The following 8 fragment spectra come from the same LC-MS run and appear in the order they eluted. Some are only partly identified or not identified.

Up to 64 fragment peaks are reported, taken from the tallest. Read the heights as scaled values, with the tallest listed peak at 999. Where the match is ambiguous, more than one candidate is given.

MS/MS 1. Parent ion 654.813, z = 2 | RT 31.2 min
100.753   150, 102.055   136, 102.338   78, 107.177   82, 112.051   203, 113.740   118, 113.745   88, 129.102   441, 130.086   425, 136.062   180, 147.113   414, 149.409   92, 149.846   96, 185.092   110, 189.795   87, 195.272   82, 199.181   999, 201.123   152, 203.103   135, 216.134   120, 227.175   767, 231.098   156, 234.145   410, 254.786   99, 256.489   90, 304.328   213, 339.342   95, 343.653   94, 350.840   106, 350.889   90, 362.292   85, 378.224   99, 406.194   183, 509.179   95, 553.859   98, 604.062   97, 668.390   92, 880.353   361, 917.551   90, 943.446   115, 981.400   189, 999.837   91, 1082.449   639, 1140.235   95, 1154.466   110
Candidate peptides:
1) ILTTDETESGDK | good, 90%
Monoisotopic mass: 1307.6093 Da
Assigned peaks:
mz,ion
147.113,y1
406.194,y4
880.353,y8
981.400,y9
1082.449,y10
227.175,b2
129.102,y1-H2O
130.086,y1-NH3
199.181,a2
185.092,int TT-H2O
203.103,int TT
231.098,int ET
102.055,imm(E)

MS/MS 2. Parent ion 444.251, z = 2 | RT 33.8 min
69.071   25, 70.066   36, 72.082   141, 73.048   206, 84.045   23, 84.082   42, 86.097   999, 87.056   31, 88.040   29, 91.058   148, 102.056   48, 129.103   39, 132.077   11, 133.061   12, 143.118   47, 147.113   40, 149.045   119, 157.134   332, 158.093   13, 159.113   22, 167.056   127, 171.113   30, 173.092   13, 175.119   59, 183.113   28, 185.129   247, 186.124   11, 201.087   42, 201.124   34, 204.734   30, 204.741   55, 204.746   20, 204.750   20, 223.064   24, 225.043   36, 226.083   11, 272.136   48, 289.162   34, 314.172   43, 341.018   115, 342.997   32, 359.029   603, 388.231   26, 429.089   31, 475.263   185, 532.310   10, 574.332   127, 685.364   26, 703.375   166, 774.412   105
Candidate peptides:
1) IAEVSVNR | firm, 99%
Monoisotopic mass: 886.4872 Da
Assigned peaks:
mz,ion
175.119,y1
289.162,y2
388.231,y3
475.263,y4
574.332,y5
703.375,y6
774.412,y7
185.129,b2
314.172,b3
158.093,y1-NH3
272.136,y2-NH3
685.364,y6-H2O
157.134,a2
173.092,int AE-CO
201.087,int AE
72.082,imm(V)
84.045,imm(E-H2O)
86.097,imm(L/I)
87.056,imm(N)
102.056,imm(E)

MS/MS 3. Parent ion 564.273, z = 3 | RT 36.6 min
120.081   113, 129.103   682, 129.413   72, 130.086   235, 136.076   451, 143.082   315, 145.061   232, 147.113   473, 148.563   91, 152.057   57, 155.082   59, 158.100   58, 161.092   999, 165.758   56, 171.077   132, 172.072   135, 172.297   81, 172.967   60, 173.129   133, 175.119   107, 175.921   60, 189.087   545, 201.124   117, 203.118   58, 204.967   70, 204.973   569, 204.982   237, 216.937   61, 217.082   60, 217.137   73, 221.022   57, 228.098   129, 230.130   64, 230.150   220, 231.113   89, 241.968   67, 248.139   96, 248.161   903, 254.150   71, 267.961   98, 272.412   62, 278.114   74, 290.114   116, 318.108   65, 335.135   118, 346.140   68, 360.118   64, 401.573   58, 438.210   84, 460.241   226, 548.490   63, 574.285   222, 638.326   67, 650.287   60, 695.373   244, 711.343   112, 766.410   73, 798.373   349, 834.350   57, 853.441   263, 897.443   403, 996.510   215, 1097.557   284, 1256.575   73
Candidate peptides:
1) TSGNYATVVSHNPDTK | firm, 99%
Monoisotopic mass: 1689.7958 Da
Assigned peaks:
mz,ion
147.113,y1
248.161,y2
460.241,y4
574.285,y5
711.343,y6
798.373,y7
897.443,y8
996.510,y9
1097.557,y10
189.087,b2
129.103,y1-H2O
130.086,y1-NH3
230.150,y2-H2O
171.077,b2-H2O
228.098,b3-H2O
161.092,a2
145.061,int SG
172.072,int GN
173.129,int TV-CO
201.124,int TV
217.082,int DT
278.114,int NY
335.135,int GNY
438.210,int VSHN
136.076,imm(Y)

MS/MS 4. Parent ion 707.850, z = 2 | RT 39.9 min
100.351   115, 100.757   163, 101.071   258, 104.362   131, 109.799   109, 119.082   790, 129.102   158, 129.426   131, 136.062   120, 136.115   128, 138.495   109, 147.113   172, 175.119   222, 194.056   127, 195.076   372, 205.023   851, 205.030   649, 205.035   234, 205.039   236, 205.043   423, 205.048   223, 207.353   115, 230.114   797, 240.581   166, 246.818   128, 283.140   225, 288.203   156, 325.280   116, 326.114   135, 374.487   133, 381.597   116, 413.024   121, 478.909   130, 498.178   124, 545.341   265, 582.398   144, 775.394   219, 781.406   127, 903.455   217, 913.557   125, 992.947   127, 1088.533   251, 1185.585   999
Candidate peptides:
1) TQPGQQDDSGLIR | firm, 99%
Monoisotopic mass: 1413.6848 Da
Assigned peaks:
mz,ion
175.119,y1
288.203,y2
545.341,y5
775.394,y7
903.455,y8
1088.533,y10
1185.585,y11
230.114,b2
283.140,int QPG
101.071,imm(Q)

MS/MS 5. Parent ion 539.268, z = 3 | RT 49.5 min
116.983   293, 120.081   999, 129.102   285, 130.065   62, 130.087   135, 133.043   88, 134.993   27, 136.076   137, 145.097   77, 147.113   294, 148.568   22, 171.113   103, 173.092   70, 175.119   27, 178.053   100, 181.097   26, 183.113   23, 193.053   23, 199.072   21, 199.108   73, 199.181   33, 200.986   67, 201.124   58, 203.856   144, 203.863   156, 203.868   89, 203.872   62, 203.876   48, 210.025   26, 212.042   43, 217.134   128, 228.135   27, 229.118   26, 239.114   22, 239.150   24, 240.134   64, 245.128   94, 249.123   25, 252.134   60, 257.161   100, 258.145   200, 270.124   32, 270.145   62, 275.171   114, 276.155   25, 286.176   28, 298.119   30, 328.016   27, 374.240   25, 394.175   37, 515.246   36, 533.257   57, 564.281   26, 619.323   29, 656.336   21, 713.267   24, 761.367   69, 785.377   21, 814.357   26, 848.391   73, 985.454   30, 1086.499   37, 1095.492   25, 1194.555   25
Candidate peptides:
1) FPTALTHNDNMVQK | firm, 99%
Monoisotopic mass: 1614.7824 Da
Assigned peaks:
mz,ion
147.113,y1
275.171,y2
374.240,y3
619.323,y5
848.391,y7
985.454,y8
1086.499,y9
245.128,b2
129.102,y1-H2O
130.087,y1-NH3
257.161,y2-H2O
258.145,y2-NH3
217.134,a2
145.097,int TA-CO
171.113,int PT-CO
173.092,int TA
181.097,int PT-H2O
199.108,int PT
228.135,int VQ
239.114,int TH
252.134,int PTA-H2O
270.145,int PTA
286.176,int TAL
120.081,imm(F)

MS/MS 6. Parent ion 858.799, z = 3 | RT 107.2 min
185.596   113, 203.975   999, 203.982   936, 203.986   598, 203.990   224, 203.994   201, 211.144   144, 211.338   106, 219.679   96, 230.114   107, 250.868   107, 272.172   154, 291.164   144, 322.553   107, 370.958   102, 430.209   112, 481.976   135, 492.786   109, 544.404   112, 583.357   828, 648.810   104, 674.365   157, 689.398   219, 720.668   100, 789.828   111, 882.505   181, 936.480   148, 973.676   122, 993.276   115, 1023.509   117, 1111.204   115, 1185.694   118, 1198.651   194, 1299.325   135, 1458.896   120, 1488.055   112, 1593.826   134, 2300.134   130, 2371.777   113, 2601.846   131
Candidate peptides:
1) ITHEVNELTQIVTDVIADPTLPR | tentative, 60%
Assigned peaks:
mz,ion
272.172,y2
583.357,y5
882.505,y8
936.480,b8
1593.826,b14

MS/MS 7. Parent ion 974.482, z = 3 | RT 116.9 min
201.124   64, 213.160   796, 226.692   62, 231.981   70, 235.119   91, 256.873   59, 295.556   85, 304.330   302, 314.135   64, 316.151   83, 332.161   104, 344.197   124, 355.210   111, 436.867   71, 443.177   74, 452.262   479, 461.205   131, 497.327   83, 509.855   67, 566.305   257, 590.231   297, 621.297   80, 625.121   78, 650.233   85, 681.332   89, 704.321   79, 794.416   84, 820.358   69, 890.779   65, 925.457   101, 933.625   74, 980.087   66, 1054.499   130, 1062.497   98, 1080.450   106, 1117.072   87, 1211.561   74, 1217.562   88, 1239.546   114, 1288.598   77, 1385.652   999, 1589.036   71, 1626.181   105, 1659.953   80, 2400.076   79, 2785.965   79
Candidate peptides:
1) LVLSDEFEEFLTIPAYEMLDNPHAK | firm, 99%
Monoisotopic mass: 2920.4205 Da
Assigned peaks:
mz,ion
355.210,y3
452.262,y4
566.305,y5
681.332,y6
794.416,y7
925.457,y8
1054.499,y9
1217.562,y10
1288.598,y11
1385.652,y12
213.160,b2
1062.497,b9
201.124,y2-NH3
332.161,y6-H2O(2+)
235.119,int PH
316.151,int LSD
461.205,int PAYE

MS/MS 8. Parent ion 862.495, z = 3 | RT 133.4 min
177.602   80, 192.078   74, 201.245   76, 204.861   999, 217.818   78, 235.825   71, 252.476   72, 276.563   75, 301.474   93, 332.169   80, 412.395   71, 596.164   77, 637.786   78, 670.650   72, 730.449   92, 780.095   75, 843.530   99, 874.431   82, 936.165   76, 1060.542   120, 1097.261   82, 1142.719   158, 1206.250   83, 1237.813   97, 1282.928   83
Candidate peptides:
1) DAQLHPDVALVNGISVLLTLLEVR | tentative, 60%
Assigned peaks:
mz,ion
730.449,y6
843.530,y7
1142.719,y10
1060.542,b10

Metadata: The protein sample was treated with trypsin for digestion. MS used: Q Exactive.